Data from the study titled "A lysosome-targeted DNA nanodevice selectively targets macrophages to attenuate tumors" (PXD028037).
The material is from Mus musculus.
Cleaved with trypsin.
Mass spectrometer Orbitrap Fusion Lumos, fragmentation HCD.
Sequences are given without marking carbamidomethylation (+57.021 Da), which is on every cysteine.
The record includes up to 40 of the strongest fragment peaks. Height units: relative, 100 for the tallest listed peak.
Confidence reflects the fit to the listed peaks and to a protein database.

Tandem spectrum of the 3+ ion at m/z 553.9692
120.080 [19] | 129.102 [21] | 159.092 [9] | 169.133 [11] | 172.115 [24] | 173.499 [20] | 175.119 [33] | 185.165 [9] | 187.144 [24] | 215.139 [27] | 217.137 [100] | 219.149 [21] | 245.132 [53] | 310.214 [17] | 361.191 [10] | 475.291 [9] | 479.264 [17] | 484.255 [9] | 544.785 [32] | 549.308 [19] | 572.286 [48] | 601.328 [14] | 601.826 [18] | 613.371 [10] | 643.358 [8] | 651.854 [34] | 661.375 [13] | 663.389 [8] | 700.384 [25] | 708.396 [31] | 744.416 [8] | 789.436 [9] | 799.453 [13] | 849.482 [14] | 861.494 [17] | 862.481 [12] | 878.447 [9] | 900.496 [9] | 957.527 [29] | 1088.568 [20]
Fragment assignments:
y1: 175.12
y3: 361.19
y5: 572.29
y6: 700.38
y7: 799.45
y8: 900.50
y9: 957.53
y9++: 479.26
y10: 1088.57
y10++: 544.79
y11++: 601.33
y12++: 651.85
y13++: 708.40
b2: 245.13
a2: 217.14
IT internal: 215.14
y11++ isotope: 601.83
Ranking:
1. MLITIMGTVKPNAN(+0.98)R | very likely, 90%
2. MLITIMGTVKPN(+0.98)ANR | long shot, 5%
Mods: deamidation on N14 | Molecular formula: C71H126N20O21S2 | Monoisotopic mass: 1658.8848 Da | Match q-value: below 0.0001 | Protein: Galectin-3 (Lgals3, P16110) | Taxon: Mus musculus | Observed mass: 1658.886 Da